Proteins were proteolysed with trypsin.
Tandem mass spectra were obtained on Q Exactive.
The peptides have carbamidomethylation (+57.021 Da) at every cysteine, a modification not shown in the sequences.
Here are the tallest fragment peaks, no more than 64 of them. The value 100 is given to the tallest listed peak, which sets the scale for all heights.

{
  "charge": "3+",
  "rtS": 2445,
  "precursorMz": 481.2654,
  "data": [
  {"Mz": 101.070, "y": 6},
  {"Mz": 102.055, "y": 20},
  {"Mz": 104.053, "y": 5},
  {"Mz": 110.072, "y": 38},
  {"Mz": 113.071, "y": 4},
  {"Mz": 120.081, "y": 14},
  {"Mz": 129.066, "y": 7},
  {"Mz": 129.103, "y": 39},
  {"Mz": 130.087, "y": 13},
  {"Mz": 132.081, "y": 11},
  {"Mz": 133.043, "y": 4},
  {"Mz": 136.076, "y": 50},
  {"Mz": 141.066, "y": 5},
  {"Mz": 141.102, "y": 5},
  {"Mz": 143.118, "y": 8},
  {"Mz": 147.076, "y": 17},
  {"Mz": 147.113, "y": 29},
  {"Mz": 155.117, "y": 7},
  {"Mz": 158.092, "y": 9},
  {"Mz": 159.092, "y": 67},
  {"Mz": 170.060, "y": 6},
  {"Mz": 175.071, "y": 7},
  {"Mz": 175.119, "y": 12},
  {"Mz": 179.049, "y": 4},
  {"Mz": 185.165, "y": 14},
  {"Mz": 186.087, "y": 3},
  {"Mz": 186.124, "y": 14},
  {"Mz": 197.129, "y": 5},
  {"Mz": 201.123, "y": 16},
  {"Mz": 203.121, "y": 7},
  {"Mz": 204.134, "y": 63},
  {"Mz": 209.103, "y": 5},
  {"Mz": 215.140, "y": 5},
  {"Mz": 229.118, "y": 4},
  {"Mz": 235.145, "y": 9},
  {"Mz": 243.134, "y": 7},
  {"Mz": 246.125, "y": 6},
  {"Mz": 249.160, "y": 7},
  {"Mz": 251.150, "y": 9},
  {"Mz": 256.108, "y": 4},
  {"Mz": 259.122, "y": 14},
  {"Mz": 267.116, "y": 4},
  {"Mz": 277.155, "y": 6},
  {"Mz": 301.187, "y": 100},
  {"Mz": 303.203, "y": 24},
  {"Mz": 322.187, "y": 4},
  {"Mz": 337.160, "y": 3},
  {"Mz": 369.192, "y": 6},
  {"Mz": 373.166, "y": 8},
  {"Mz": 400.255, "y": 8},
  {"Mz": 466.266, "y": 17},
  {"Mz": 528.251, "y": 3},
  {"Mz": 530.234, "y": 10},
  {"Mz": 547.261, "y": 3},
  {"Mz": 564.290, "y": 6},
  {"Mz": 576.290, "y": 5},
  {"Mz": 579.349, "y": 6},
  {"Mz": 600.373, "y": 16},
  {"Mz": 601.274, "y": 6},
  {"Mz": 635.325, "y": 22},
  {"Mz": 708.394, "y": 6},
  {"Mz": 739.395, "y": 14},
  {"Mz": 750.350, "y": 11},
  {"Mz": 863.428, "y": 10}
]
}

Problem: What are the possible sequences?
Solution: NALHAGAVELYVGK, very strong, 99%

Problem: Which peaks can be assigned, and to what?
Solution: 102.055 = immonium E, 110.072 = immonium H, 129.103 = y1-18, 130.087 = y1-17, 136.076 = immonium Y, 147.113 = y1, 158.092 = a2, 186.087 = b2, 186.124 = y2-18, 204.134 = y2, 303.203 = y3, 322.187 = internal-ALH, 337.160 = internal-HAGA, 466.266 = y4, 547.261 = b6-17, 564.290 = b6, 579.349 = y5, 635.325 = b7, 708.394 = y6

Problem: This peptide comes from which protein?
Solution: FeS assembly protein SufB (HMPREF9195_01180, A0AA87TEZ7, Treponema medium), residues 256 to 269 (not unique: other genes encoding it, 1).

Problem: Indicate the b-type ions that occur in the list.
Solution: b2, b6 and b7.

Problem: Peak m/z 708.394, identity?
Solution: m/z 708.394 corresponds to y6, i.e. the last 6 residues (ELYVGK), charge 1+.

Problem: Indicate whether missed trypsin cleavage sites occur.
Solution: No site was missed.